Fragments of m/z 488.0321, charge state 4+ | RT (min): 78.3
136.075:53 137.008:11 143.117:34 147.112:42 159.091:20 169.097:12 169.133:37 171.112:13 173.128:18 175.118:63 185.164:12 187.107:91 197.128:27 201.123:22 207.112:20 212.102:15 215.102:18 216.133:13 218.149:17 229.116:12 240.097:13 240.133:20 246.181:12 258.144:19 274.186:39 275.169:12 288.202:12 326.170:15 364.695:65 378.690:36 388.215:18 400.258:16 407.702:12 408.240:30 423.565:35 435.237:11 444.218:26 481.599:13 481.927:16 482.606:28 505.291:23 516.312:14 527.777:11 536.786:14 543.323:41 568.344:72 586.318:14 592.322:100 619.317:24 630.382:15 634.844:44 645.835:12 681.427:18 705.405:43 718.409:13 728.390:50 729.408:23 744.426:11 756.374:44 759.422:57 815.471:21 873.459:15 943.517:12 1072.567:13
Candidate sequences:
1. KSLAPALPVESKPDKPSGK [0.99]
Mods: none; Chemical formula: C87H149N23O27; Calculated monoisotopic mass: 1948.0993 Da; Precursor mass error: -0.0 ppm; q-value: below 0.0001; Observed mass: 1948.099 Da; Residues whose order the peaks leave open: K1-S2, L3-A4, P5-A6, S11-K12, P13-D14, P16-G18
Peak assignments:
136.075 53 ?
137.008 11 ?
143.117 34 ?
147.112 42 y1
159.091 20 ?
169.097 12 ?
169.133 37 ?
171.112 13 ?
173.128 18 ?
175.118 63 ?
185.164 12 ?
187.107 91 y2-NH3
197.128 27 ?
201.123 22 ?
207.112 20 ?
212.102 15 ?
215.102 18 ?
216.133 13 b2
218.149 17 ?
229.116 12 ?
240.097 13 ?
240.133 20 int APA
246.181 12 ?
258.144 19 ?
274.186 39 ?
275.169 12 ?
288.202 12 ?
326.170 15 int PVE
364.695 65 y7++
378.690 36 ?
388.215 18 y4
400.258 16 b4
407.702 12 ?
408.240 30 ?
423.565 35 y12+++
435.237 11 ?
444.218 26 ?
481.599 13 ?
481.927 16 ?
482.606 28 ?
505.291 23 ?
516.312 14 y5
527.777 11 y10-H2O++
536.786 14 y10++
543.323 41 ?
568.344 72 b6
586.318 14 y11++
592.322 100 ?
619.317 24 ?
630.382 15 ?
634.844 44 y12++
645.835 12 ?
681.427 18 b7
705.405 43 ?
718.409 13 ?
728.390 50 y7
729.408 23 ?
744.426 11 ?
756.374 44 ?
759.422 57 ?
815.471 21 ?
873.459 15 ?
943.517 12 y9
1072.567 13 y10

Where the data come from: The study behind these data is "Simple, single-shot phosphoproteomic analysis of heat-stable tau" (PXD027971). Species listed for the study: Macaca mulatta and Rattus norvegicus. Recorded for this sample: material: dorsolateral prefrontal cortex; time: 25.3 years of age; age group: aged; extract: heat-stable fraction, total lysate (unenriched). The enzyme used for digestion was trypsin. Source instrument: Q Exactive.